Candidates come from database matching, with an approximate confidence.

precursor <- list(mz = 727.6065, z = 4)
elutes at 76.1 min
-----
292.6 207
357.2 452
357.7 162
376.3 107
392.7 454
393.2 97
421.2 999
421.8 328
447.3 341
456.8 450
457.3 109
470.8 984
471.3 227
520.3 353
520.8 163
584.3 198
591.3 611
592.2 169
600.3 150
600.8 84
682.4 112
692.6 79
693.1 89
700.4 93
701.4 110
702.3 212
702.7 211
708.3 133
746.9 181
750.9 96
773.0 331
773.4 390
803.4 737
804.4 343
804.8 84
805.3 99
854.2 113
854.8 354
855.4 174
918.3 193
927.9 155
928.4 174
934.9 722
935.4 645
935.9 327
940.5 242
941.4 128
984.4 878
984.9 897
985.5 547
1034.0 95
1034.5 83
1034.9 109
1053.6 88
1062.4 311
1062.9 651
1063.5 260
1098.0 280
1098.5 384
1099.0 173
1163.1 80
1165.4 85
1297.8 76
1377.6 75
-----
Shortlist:
1) [TMTpro]-AAHEAGVVC[Carbamidomethyl]TDEYFLHPDPFATR (prob. 99%)
Elemental formula: C124[13C]7H192N32[15N]2O39S
Precursor error: -0.5 ppm
Explained intensity: 55%
Cleavages seen: 14 of 22
From protein: Putative SimX4-like protein (KY5_6983, A0A291QJW6)
Location: 146-168
Protein's organism: Streptomyces formicae
What each peak is: 292.6 [b3++]; 357.2 [b4++]; 376.3 [b1+]; 392.7 [b5++]; 421.2 [b6++]; 447.3 [b2+]; 470.8 [b7++ or y8++]; 520.3 [b8++]; 584.3 [b3+]; 591.3 [y5+]; 592.2 [y5+ isotope]; 600.3 [b9++]; 682.4 [y11++]; 708.3 [b11++]; 746.9 [y12++]; 773.0 [b12++]; 803.4 [y7+]; 804.8 [y13++]; 855.4 [y14++]; 928.4 [b14++]; 934.9 [y15++]; 940.5 [y8+ or b7+]; 984.4 [y16++ or b15++]; 1034.0 [y17++]; 1053.6 [y9+]; 1062.9 [y18++]; 1098.5 [y19++]

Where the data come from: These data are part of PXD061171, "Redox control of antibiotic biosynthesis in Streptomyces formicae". Source organism: Streptomyces formicae. Sample conditions: material: whole-cell biomass; medium: SFM agar; time: 5 days growth. Cleavage enzyme: trypsin. Acquired on Orbitrap Eclipse with CID. Fragment masses are of low resolution, good to about 0.5 m/z.